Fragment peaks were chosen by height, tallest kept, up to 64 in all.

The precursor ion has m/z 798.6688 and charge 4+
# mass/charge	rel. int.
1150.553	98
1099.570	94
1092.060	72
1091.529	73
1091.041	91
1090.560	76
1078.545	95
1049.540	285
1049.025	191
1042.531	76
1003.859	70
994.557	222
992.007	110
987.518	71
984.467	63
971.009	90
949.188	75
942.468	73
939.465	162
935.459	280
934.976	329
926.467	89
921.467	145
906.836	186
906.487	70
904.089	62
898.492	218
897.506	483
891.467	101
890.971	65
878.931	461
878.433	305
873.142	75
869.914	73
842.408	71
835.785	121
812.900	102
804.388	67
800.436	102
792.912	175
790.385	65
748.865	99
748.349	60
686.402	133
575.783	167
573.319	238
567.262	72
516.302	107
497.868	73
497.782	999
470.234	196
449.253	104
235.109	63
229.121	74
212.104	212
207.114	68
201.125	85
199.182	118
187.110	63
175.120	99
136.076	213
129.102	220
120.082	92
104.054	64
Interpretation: LLQNDKDISRYDYMIIDTPPNIGPMLR, 90%
PTMs: none
Monoisotopic mass: 3190.6155 Da
Matched intensity: 55%
Cleavages seen: 11 of 26
Protein match: ParA family protein (C3Y92_20505, A0A4P6HR68)
Location: 115-141
Residues the ladder does not order: L1-Y13, I16-D17, P24-L26
Fragment matches:
mz,ion
175.120,y1
516.302,y4
573.319,y5
686.402,y6
800.436,y7
897.506,y8
449.253,y8(2+)
994.557,y9
497.782,y9(2+)
812.900,b13(2+)
878.433,b14(2+)
934.976,b15(2+)
1049.025,b17(2+)
1099.570,b18(2+)
804.388,b13-NH3(2+)
869.914,b14-NH3(2+)
926.467,b15-NH3(2+)
1090.560,b18-H2O(2+)
1091.041,b18-NH3(2+)
199.182,a2
201.125,int. IS
212.104,int. PN
229.121,int. DI
104.054,imm. M
136.076,imm. Y
878.931,b14(2+) 13C

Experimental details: Sample conditions: material: cells; genotype: wild type; treatment: electron donor: methanol; dose: 20 mM; medium: sulfate basal medium with cobalt and vitamin B12; time: mid-exponential phase. Protease used: trypsin. Acquisition details: instrument Orbitrap Exploris 480, fragmentation HCD.